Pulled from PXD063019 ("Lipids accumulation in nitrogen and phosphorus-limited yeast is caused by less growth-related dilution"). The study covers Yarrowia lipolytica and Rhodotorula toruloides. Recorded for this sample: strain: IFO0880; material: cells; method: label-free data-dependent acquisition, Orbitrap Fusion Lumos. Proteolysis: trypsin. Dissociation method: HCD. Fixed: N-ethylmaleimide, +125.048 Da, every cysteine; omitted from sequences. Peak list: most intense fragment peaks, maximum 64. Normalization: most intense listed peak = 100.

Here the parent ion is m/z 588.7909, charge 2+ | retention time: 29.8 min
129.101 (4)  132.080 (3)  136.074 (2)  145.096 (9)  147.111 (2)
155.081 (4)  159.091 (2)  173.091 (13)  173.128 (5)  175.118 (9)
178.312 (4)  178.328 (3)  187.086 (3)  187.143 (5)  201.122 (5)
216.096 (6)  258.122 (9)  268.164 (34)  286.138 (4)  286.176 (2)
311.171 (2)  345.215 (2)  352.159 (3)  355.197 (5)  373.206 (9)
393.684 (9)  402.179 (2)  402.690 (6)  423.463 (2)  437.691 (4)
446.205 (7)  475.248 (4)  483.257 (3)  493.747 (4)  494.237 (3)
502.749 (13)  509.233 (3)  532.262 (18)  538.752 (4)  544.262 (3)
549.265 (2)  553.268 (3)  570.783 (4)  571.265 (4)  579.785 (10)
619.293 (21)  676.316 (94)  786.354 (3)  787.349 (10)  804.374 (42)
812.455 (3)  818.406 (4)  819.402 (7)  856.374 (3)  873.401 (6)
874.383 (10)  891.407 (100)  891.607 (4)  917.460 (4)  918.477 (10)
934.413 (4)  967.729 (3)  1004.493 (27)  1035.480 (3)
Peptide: ATLSQGSGGGWR
Est. probability: 99%
Next best: none close
Monoisotopic mass: 1175.5683 Da; Mass error: -0.9 ppm; Protein match: BY PROTMAP: gi|472585224|gb|EMS22790.1| START-like domain protein [Rhodosporidium toruloides NP11] gi|647400007|emb|CDR45070.1| RHTO0S10e04786g1_1 [Rhodosporidium toruloides] (FGENESH: predicted gene_6.209, A0A0K3CJS5); Residues whose order the peaks leave open: G9-W11
Peak annotations: a2 = 145.096; b2-H2O = 155.081; imm W = 159.091; b2 = 173.091; internal LS-CO = 173.128; y1 = 175.118; internal LS = 201.122; internal SQ = 216.096; b3-H2O = 268.164; b3 = 286.176; a4 = 345.215; b4-H2O = 355.197; b4 = 373.206; y8-H2O 2+ = 393.684; y8 2+ = 402.690; y9-NH3 2+ = 437.691; y9 2+ = 446.205; y4 = 475.248; b5-H2O = 483.257; y10-H2O 2+ = 493.747; y10-NH3 2+ = 494.237; y10 2+ = 502.749; y5 = 532.262; y11-H2O 2+ = 544.262; y11 2+ = 553.268; p-H2O 2+ = 579.785; y6 = 619.293; y7 = 676.316; y8-H2O = 786.354; y8-NH3 = 787.349; y8 = 804.374; y9-H2O = 873.401; y9-NH3 = 874.383; y9 = 891.407; y10 = 1004.493